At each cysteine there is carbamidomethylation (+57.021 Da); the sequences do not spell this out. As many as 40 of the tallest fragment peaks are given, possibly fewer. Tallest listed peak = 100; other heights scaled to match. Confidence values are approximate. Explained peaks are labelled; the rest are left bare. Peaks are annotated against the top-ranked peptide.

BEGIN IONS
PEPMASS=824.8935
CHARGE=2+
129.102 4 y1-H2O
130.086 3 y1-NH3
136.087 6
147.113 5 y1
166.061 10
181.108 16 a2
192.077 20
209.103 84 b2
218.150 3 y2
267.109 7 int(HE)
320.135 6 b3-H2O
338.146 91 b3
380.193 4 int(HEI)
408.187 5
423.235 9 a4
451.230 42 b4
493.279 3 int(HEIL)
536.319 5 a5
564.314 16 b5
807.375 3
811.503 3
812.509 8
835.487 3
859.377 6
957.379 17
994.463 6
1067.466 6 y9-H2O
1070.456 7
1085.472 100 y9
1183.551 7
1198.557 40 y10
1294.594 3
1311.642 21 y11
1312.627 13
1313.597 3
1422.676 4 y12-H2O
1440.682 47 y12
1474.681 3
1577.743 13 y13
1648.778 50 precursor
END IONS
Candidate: AHEILPELVCCSAK with a sodium ion in place of a proton (+21.982 Da) (unlocalised) - 0.90

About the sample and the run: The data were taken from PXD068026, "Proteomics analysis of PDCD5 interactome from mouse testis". Organism(s): Mus musculus. Recorded for this sample: material: testis; genotype: wild type; extract: PDCD5 immunoprecipitate. Digestion of the proteins employed trypsin. The measurements were made on Q Exactive Plus. Where isotope peaks gave a fragment's charge, it was converted to its singly charged m/z.